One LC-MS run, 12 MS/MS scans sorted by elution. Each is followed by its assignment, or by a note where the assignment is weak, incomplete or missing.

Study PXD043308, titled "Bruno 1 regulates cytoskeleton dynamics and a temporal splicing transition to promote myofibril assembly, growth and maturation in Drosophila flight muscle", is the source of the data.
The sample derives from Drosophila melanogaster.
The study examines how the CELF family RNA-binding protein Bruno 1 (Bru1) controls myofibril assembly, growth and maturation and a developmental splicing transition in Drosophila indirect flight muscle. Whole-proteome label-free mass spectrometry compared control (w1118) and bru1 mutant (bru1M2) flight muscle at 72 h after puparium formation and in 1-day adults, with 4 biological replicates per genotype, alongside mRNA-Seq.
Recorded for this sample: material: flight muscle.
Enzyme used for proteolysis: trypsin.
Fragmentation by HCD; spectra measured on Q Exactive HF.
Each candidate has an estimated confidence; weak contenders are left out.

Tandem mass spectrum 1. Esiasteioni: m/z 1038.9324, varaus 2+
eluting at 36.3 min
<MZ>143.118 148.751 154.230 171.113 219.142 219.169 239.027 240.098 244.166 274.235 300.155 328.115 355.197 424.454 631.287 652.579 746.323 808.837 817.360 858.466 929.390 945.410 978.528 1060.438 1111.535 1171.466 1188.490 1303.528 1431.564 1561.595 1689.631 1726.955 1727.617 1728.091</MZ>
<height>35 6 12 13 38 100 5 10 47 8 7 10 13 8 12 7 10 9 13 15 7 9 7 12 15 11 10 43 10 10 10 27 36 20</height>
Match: AVESEEQDQDQADEEEPK as its M+1 isotope, 0.99
Molecular formula: C82H126N22O41
Share of listed intensity explained: 41%
Bonds covered: 11 of 17
Protein match: Aspartyl beta-hydroxylase, isoform L (Asph, A0A0B4KFS5)
Residues: 318-335
Peak identities: a2 at 143.118; b2 at 171.113; y2 at 244.166; b3 at 300.155; y3-H2O at 355.197; y5 at 631.287; y6 at 746.323; y7 at 817.360; y8 at 945.410; y9 at 1060.438; y10-NH3 at 1171.466; y10 at 1188.490; y11 at 1303.528; y12 at 1431.564

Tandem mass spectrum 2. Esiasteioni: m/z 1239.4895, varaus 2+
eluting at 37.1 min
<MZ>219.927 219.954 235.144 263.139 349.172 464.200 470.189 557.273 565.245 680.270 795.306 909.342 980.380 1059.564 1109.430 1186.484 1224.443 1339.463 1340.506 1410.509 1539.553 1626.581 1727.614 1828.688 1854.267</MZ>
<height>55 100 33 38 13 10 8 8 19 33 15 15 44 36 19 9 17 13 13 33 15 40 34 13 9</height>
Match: YVASNNTTSEADDEANDDTDSDK as its M+1 isotope, 0.95
Molecular formula: C96H145N27O50
Share of listed intensity explained: 63%
Bonds covered: 16 of 22
Protein match: Combover, isoform A (cmb, Q9VU76)
Residues: 704-726
Peak identities: a2 at 235.144; b2 at 263.139; y3 at 349.172; y4 at 464.200; y5 at 565.245; y6 at 680.270; y7 at 795.306; y8 at 909.342; y9 at 980.380; y10 at 1109.430; y11 at 1224.443; y12 at 1339.463; y13 at 1410.509; y14 at 1539.553; y15 at 1626.581; y16 at 1727.614; y17 at 1828.688

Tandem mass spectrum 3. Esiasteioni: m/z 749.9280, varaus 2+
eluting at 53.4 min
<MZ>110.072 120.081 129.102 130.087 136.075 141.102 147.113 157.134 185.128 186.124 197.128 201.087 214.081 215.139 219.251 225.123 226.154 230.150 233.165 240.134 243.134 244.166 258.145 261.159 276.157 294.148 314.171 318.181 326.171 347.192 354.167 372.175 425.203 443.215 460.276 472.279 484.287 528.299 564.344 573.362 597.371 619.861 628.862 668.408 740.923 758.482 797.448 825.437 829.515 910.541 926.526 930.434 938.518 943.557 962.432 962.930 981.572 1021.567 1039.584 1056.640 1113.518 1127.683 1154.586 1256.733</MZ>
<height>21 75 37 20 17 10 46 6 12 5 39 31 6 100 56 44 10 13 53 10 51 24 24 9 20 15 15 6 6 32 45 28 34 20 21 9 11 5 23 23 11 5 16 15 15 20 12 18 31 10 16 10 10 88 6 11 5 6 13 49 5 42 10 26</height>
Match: ELEALNAK(+57.02)LLAEK, 0.90
Molecular formula: C66H115N17O22
Share of listed intensity explained: 66%
Bonds covered: 11 of 12
Peak identities: y1-H2O at 129.102; y1-NH3 at 130.087; y1 at 147.113; int. AL-CO at 157.134; int. AL at 185.128; int. EA at 201.087; a2 at 215.139; b2-H2O at 225.123; b2 at 243.134; y2-H2O at 258.145; y2 at 276.157; int. LEA at 314.171; y3 at 347.192; b3-H2O at 354.167; b3 at 372.175; b4-H2O at 425.203; b4 at 443.215; y4 at 460.276; y8²⁺ at 472.279; int. LNAK(+57.02) at 484.287; y10²⁺ at 564.344; y5 at 573.362; y11-H2O²⁺ at 619.861; y11²⁺ at 628.862; p-H2O²⁺ at 740.923; y6 at 758.482; y7 at 829.515; y8-NH3 at 926.526; y8 at 943.557; b9-H2O at 1021.567; b9 at 1039.584; y9 at 1056.640; y10 at 1127.683; y11 at 1256.733

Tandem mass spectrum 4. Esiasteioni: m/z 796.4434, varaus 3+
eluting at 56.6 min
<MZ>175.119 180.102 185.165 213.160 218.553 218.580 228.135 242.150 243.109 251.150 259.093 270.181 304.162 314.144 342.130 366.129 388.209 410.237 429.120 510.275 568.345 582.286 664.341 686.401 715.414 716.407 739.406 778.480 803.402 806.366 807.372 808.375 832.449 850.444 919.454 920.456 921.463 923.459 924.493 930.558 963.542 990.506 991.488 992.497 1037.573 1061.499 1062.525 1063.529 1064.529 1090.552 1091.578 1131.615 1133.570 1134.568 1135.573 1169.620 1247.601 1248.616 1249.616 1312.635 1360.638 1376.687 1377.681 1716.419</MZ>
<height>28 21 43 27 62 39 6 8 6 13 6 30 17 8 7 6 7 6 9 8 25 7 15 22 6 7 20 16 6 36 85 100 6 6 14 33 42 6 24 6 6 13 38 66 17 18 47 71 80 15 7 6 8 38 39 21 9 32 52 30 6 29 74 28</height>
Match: IHHFTLTLQTGVLGAGHEVINK as its M+2 isotope, 0.85
Molecular formula: C108H173N31O30
Share of listed intensity explained: 6%
Bonds covered: 6 of 21
Protein match: Glycine cleavage system P protein (Gldc, Q9VH09)
Residues: 385-406
Peak identities: b2 at 251.150; b3 at 388.209; y6 at 739.406; b7-H2O at 832.449; y9 at 924.493; b8 at 963.542; y10 at 1037.573

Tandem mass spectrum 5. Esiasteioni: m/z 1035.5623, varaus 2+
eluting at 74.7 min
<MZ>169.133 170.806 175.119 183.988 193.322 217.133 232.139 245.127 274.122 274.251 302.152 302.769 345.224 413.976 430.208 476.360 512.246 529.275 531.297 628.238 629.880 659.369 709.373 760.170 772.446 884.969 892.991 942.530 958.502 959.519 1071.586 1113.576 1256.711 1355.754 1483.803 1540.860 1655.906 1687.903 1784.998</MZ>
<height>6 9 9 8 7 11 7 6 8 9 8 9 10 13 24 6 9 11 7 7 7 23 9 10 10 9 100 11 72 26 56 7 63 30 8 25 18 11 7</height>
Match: ADVPFGQVK(+57.02)LGEIGAWLGR, 0.90
Molecular formula: C95H148N26O26
Share of listed intensity explained: 73%
Bonds covered: 14 of 18
Peak identities: y1 at 175.119; int. PF-CO at 217.133; y2 at 232.139; int. PF at 245.127; y3 at 345.224; int. PFGQ at 430.208; b5-H2O at 512.246; int. PFGQV at 529.275; y4 at 531.297; y6 at 659.369; y7 at 772.446; y16²⁺ at 892.991; y17²⁺ at 942.530; y9 at 958.502; y10 at 1071.586; y11 at 1256.711; y12 at 1355.754; y14 at 1540.860; y15 at 1687.903; y16 at 1784.998

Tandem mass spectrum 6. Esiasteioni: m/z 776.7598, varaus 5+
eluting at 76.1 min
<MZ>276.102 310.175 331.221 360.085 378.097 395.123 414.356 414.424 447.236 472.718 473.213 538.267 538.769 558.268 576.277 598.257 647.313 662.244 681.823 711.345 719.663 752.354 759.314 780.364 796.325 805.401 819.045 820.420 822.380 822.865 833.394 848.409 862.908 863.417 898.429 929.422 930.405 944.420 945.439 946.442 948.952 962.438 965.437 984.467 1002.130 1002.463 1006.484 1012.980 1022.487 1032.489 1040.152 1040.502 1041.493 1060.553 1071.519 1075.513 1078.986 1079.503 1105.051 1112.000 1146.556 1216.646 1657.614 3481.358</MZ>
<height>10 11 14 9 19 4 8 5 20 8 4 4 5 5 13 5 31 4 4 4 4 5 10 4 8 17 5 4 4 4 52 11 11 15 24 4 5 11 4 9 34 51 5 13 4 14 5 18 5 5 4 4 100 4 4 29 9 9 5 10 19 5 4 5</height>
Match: DDM(+15.99)QGVVLPAHYEIHPWSYFDSQALEWAEHYK as its M+2 isotope, 0.90
Molecular formula: C179H245N43O53S
Share of listed intensity explained: 46%
Bonds covered: 13 of 31
Protein match: Larval serum protein 2 (Lsp2, Q24388)
Residues: 152-183
Peak identities: int. M(+15.99)Q at 276.102; y2 at 310.175; b3-H2O at 360.085; b3 at 378.097; y3 at 447.236; y7-H2O²⁺ at 472.718; y7-NH3²⁺ at 473.213; y8²⁺ at 538.267; y8²⁺ isotope at 538.769; y4-H2O at 558.268; y4 at 576.277; y5 at 647.313; b6 at 662.244; int. PAHYEI at 711.345; y17³⁺ at 719.663; b19³⁺ at 752.354; int. PWSYFD at 796.325; y6 at 833.394; y7-H2O at 944.420; y7 at 962.438; y24³⁺ at 1002.130; y24³⁺ isotope at 1002.463; y8 at 1075.513; y17²⁺ at 1078.986; y9 at 1146.556

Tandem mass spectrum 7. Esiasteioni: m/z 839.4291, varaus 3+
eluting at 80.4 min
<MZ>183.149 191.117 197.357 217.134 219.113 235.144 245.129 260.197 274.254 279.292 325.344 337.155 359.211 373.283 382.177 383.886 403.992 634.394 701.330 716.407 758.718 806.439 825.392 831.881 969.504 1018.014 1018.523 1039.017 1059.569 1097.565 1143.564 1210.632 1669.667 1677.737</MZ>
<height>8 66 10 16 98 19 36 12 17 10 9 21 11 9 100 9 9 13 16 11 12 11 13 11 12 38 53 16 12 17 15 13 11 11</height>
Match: AFYVPFLTDNHIQYGDFNLLK as its M+1 isotope, 0.99
Molecular formula: C121H171N27O32
Share of listed intensity explained: 65%
Bonds covered: 9 of 20
Protein match: Alpha-1,2-mannosyltransferase Alg9 (Alg9, Q9VBV8)
Residues: 595-615
Peak identities: a2 at 191.117; int. PF-CO at 217.134; b2 at 219.113; int. PF at 245.129; y2 at 260.197; y3 at 373.283; b3 at 382.177; y5 at 634.394; y7 at 806.439; y8 at 969.504; y17²⁺ at 1018.014; y17²⁺ isotope at 1018.523; y9 at 1097.565

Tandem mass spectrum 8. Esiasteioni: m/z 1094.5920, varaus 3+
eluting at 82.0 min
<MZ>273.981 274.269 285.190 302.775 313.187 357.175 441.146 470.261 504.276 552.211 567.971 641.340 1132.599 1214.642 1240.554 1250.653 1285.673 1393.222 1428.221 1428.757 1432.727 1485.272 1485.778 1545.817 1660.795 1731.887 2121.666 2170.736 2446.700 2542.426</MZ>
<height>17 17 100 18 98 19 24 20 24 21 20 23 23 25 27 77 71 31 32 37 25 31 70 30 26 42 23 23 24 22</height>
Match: AAGILADVAADNIQLLADLYHLQHLHGNVSK as its M+1 isotope, 0.90
Molecular formula: C146H234N42O44
Share of listed intensity explained: 47%
Bonds covered: 9 of 30
Protein match: Putative hydroxypyruvate isomerase (Gip, P36951)
Residues: 163-193
Peak identities: a4 at 285.190; b4 at 313.187; int. ADVA at 357.175; y5 at 504.276; y6 at 641.340; y21²⁺ at 1214.642; y23²⁺ at 1285.673; y26²⁺ at 1428.221; y12 at 1432.727; y13 at 1545.817; y15 at 1731.887

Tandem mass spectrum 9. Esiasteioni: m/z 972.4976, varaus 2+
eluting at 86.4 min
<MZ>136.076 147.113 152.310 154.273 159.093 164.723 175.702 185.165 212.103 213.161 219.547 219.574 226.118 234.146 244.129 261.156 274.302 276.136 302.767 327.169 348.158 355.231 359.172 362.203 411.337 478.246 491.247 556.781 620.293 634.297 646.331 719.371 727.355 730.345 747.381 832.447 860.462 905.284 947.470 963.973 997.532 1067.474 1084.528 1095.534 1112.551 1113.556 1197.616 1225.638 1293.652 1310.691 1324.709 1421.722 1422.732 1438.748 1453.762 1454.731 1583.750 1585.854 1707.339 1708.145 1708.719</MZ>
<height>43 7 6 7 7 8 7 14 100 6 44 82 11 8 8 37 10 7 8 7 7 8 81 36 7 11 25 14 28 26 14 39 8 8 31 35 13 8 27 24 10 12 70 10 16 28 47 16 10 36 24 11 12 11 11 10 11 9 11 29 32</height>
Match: PNFFQLLHDIVEETNK, 0.99
Molecular formula: C89H134N22O27
Share of listed intensity explained: 63%
Bonds covered: 14 of 15
Protein match: Small ribosomal subunit protein uS9m (mRpS9, Q8SXF0)
Residues: 155-170
Peak identities: y1 at 147.113; int. IV-CO at 185.165; b2 at 212.103; int. IV at 213.161; y2-NH3 at 244.129; y2 at 261.156; int. FQ at 276.136; int. QLL at 355.231; b3 at 359.172; y3 at 362.203; y4 at 491.247; b9²⁺ at 556.781; y5 at 620.293; b5 at 634.297; b6-NH3 at 730.345; b6 at 747.381; y7 at 832.447; b7 at 860.462; y8 at 947.470; p-NH3²⁺ at 963.973; b8 at 997.532; y9 at 1084.528; b9-NH3 at 1095.534; b9 at 1112.551; y10 at 1197.616; b10 at 1225.638; y11-NH3 at 1293.652; y11 at 1310.691; b11 at 1324.709; y12-NH3 at 1421.722; y12-NH3 isotope at 1422.732; y12 at 1438.748; b12 at 1453.762

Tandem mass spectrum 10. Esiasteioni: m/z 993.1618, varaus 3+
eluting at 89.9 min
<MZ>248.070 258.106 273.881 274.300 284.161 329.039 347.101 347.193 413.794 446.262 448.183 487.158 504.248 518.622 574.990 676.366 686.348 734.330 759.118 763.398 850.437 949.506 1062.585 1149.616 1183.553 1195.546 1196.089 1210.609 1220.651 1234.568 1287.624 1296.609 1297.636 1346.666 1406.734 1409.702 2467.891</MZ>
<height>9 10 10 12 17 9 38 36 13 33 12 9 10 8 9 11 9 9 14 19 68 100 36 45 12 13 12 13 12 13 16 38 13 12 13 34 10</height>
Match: ISSC(+57.02)IQELDHLLC(+57.02)ADASIVSSMVVAEK as its M+2 isotope, 0.99
Molecular formula: C125H211N33O44S3
Share of listed intensity explained: 70%
Bonds covered: 14 of 26
Peak identities: int. SC(+57.02) at 248.070; int. QE at 258.106; int. C(+57.02)AD at 347.101; y3 at 347.193; y4 at 446.262; b4 at 448.183; y6 at 676.366; y7 at 763.398; y8 at 850.437; y9 at 949.506; y10 at 1062.585; y11 at 1149.616; b10 at 1183.553; y12 at 1220.651; b11 at 1296.609; y14 at 1406.734; b12 at 1409.702

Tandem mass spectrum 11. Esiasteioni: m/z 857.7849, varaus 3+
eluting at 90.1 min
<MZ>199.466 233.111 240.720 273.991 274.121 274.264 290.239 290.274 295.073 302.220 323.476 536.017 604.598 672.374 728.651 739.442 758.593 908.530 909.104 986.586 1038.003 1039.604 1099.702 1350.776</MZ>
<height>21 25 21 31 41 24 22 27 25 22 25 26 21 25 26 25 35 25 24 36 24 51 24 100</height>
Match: IC(+57.02)VENNYDIVPTLMGIVLELHK as its M+1 isotope, 0.55
Peak identities: b2 at 274.121; y9 at 1039.604; y12 at 1350.776

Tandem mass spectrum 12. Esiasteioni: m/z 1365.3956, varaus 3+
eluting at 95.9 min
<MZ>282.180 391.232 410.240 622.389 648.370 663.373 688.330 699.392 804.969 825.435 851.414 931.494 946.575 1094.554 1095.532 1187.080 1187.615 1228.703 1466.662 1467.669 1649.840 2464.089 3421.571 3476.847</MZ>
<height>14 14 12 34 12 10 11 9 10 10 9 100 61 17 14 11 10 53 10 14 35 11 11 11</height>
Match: VPAIQLPNLPGQPALVESLVIAEYLDEQYPGEGSLFPK as its M+2 isotope, 0.55
Peak identities: int. PAI at 282.180; y3 at 391.232; int. PAIQ at 410.240; b6 at 622.389; y6 at 648.370; y9 at 931.494; b9 at 946.575; y10 at 1094.554; b12 at 1228.703; y13 at 1466.662; y13 isotope at 1467.669